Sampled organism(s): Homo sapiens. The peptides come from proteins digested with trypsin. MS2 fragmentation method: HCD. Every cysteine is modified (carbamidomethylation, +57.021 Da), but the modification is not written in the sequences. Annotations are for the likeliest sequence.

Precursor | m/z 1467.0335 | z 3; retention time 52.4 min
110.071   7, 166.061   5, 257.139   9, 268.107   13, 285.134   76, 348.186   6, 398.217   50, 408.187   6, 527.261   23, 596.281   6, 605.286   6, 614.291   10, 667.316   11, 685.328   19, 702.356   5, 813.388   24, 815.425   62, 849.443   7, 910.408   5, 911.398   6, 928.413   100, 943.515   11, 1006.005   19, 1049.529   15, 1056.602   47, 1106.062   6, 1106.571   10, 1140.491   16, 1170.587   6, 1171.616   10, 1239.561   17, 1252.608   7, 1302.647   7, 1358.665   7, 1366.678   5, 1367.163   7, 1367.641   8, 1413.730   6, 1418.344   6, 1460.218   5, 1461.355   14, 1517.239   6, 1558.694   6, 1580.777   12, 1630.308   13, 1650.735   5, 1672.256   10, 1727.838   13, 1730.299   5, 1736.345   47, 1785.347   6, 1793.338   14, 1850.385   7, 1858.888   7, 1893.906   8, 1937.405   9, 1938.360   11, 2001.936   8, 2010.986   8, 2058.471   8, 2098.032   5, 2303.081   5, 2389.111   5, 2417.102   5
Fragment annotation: immonium H = 110.071, a2 = 257.139, b2 = 285.134, y3 = 348.186, b3 = 398.217, b4 = 527.261, b5-H2O = 596.281, y5 = 605.286, b5 = 614.291, b6-H2O = 667.316, b6 = 685.328, b7 = 813.388, y7 = 815.425, y14²⁺ = 849.443, b8-H2O = 910.408, b8-NH3 = 911.398, b8 = 928.413, y8 = 943.515, y17²⁺ = 1006.005, y18²⁺ = 1049.529, y9 = 1056.602, y19²⁺ = 1106.062, y19²⁺ iso1 = 1106.571, b10 = 1140.491, y20²⁺ = 1170.587, y10 = 1171.616, b11 = 1239.561, y22²⁺ = 1302.647, y23²⁺ = 1366.678, precursor-NH3³⁺ = 1461.355, y28²⁺ = 1580.777, y29²⁺ = 1630.308, b16-NH3 = 1650.735, b30²⁺ = 1672.256, y31-NH3²⁺ = 1727.838, y31²⁺ = 1736.345, y32-NH3²⁺ = 1785.347, y17 = 2010.986, y18 = 2098.032, b22 = 2389.111
Potential peptides:
  FHIESAQDPDVGANSVQTYELSPSEHFELDLKPLQENSK: secure, 99%
Formula: C193H292N50O68
Calculated mass: 4398.0928 Da
Precursor mass error: -3.2 ppm
Intensity explained: 81%
Backbone bonds with an ion: 22 of 38
From protein: Protocadherin alpha-C2 (PCDHAC2, Q9Y5I4)
Protein positions: 167-205
Neutral mass: 4398.079 Da
Order not fixed by the main ion series: F1-H2, P9-D10, G12-V16, T18-Y19, P23-E25, H26-L29, P33-L34, Q35-E36, N37-K39